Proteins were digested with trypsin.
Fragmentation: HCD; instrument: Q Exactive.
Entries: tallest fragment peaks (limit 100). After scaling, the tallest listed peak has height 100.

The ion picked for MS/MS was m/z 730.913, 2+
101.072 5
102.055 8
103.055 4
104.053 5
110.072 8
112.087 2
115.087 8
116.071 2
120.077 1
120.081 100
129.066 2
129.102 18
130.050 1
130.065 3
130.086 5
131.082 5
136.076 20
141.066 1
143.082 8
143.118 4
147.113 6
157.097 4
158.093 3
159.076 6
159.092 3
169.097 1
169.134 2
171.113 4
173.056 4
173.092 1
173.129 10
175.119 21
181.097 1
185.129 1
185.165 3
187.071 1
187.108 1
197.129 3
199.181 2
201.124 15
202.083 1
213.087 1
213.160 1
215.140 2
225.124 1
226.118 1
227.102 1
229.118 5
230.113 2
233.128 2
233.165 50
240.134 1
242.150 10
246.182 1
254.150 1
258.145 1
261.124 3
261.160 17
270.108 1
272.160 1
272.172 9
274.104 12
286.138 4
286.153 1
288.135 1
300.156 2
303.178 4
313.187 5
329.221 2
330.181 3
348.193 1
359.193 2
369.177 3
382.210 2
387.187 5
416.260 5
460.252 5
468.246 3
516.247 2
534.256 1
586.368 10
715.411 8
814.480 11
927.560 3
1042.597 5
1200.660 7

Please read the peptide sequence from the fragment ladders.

The precursor appears at m/z 730.913 with charge 2+; its neutral mass is 1459.811 Da.

For the y series, read from the C-terminus and start from water plus a proton (19.018):
y1 175.119: +156.101 = R
y2 303.178: +128.059 = Q
y3 416.260: +113.082 = L/I
y5 586.368: +170.108 = maybe A + V, or G + L/I; order not shown
y6 715.411: +129.043 = E
y7 814.480: +99.069 = V
y8 927.560: +113.080 = L/I
y9 1042.597: +115.037 = D
y11 1200.660: +158.063 = maybe A + S, or G + T; order not shown
Between the last y ion and the whole peptide (MH+): 260.16 = maybe F + L/I; order not shown

b series | from N-terminus | start H+ (1.007):
b2 261.160: +260.153 = maybe F + L/I; order not shown
b3 348.193: +87.033 = S
b ion 534.256: +186.063 = maybe W, or A + D, or E + G; order not shown

From b 348.193, y 1042.597 and the neutral mass: 71.04 = A

That gives <260.153>SADLVE<170.108>LQR; these steps do not settle the rest. I and L are not distinguished.

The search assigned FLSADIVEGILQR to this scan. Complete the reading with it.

Gap 260.153 -> FL (260.152)
Gap 170.108 -> GI (170.106)
Whole peptide: calculated 1459.803 Da, measured 1459.811.

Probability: 0.99
Annotated peaks:
y1 175.12
y2 303.18
y3 416.26
y5 586.37
y6 715.41
y7 814.48
y8 927.56
y9 1042.60
y11 1200.66
b2 261.16
b3 348.19
b5 534.26
y1-NH3 158.09
y2-NH3 286.15
b3-H2O 330.18
b5-H2O 516.25
a2 233.17
int. SA-CO 131.08
int. SA-H2O 141.07
int. GI-CO 143.12
int. SA 159.08
int. GI 171.11
int. LS-CO 173.13
int. IV-CO 185.17
int. AD 187.07
int. LS 201.12
int. IV 213.16
int. DI 229.12
int. LQ 242.15
int. LSA-H2O 254.15
int. LSA 272.16
int. SAD 274.10
int. VEG 286.14
int. ADI 300.16
int. LSAD 387.19
Imm-Q 101.07
Imm-E 102.06
Imm-R-NH3 112.09
Imm-F 120.08